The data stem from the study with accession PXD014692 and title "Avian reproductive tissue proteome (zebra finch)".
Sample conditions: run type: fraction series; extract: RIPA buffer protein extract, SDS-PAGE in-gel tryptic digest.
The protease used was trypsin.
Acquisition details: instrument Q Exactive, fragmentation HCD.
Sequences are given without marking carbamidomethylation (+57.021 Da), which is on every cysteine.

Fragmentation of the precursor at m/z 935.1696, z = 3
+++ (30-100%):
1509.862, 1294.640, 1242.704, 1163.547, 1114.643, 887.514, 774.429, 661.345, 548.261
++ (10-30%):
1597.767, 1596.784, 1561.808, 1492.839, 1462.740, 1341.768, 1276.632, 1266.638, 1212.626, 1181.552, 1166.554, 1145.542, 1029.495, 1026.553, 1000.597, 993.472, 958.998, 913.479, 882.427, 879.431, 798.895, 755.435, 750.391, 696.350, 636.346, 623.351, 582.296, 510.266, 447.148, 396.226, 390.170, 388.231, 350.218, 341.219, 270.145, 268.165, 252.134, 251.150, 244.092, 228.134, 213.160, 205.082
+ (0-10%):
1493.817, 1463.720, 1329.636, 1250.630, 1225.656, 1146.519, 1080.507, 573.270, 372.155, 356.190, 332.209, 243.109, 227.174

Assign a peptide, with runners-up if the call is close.
HLVTGQNENSTLPAVQNLLILCNVR (99%)

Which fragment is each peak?
213.160 is internal LV; 227.174 is internal LL; 228.134 is internal VQ; 243.109 is internal QN; 244.092 is internal NE; 251.150 is b2; 268.165 is internal PAV; 332.209 is b3-18; 341.219 is internal NLL; 350.218 is b3; 356.190 is internal QNL; 388.231 is y3; 396.226 is internal PAVQ; 510.266 is internal PAVQN; 548.261 is y4; 623.351 is internal PAVQNL; 636.346 is b6; 661.345 is y5; 696.350 is b13^2; 750.391 is b7; 755.435 is y13^2; 774.429 is y6; 879.431 is b8; 887.514 is y7; 958.998 is b18^2; 993.472 is b9; 1000.597 is y8; 1080.507 is b10; 1114.643 is y9; 1163.547 is b11-18; 1181.552 is b11; 1242.704 is y10; 1266.638 is a12; 1276.632 is b12-18; 1294.640 is b12; 1341.768 is y11; 1462.740 is b14; 1492.839 is y13-17; 1509.862 is y13; 1561.808 is b15

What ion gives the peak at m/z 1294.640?
It is b12 at m/z 1294.640: the first 12 residues (HLVTGQNENSTL), charge 1+.

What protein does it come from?
Glutamine amidotransferase-like class 1 domain-containing protein 1 (GATD1, H0ZBT8), residues 193 to 217.

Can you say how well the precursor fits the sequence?
The computed m/z is 935.1676; the error is therefore +2.1 ppm.

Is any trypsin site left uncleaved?
None.